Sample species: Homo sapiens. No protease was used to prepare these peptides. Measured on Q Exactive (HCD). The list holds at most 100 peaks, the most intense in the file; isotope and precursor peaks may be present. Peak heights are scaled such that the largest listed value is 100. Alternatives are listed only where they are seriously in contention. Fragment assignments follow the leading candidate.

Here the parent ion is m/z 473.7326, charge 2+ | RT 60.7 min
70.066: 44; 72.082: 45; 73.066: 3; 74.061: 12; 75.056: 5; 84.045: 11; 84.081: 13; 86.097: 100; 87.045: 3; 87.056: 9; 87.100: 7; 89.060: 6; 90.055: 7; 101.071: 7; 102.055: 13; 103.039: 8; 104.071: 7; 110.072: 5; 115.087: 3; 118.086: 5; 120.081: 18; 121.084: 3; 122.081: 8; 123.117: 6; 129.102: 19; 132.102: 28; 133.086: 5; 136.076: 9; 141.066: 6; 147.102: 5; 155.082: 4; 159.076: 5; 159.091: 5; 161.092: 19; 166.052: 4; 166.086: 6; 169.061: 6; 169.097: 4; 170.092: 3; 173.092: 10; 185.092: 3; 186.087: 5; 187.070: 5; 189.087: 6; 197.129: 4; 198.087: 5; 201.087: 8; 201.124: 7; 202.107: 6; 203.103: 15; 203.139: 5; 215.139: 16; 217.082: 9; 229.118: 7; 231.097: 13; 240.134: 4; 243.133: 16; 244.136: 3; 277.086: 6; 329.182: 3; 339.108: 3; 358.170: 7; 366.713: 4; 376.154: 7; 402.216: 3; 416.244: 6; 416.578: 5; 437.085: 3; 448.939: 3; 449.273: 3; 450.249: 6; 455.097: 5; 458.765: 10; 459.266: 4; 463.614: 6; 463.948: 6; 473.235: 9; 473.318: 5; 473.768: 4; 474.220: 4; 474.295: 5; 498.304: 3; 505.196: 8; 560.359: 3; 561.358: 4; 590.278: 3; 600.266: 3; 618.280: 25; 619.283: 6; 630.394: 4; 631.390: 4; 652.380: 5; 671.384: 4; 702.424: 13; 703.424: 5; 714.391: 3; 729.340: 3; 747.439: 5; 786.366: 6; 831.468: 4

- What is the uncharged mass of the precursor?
  Multiplying (m/z − 1.00728) by 2 gives a neutral mass of 945.451 Da.

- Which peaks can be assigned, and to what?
  90.055 y1, 161.092 y2, 329.182 y4, 277.086 b2, 376.154 b3, 505.196 b4, 618.280 b5, 786.366 b7, 600.266 b5-H2O, 240.134 internal PAA, 70.066 immonium P, 72.082 immonium V, 84.045 immonium E-H2O, 86.097 immonium L/I, 102.055 immonium E, 87.100 immonium L/I iso1, 619.283 b5 iso1

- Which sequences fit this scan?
  M[Oxidation]EVELPAAA - 0.98

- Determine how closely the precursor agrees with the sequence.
  The computed m/z is 473.7311; the error is therefore +3.1 ppm.

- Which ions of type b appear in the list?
  b2, b3, b4, b5 and b7.

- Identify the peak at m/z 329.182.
  m/z 329.182 represents y4, namely the last 4 residues (PAAA), charge 1+.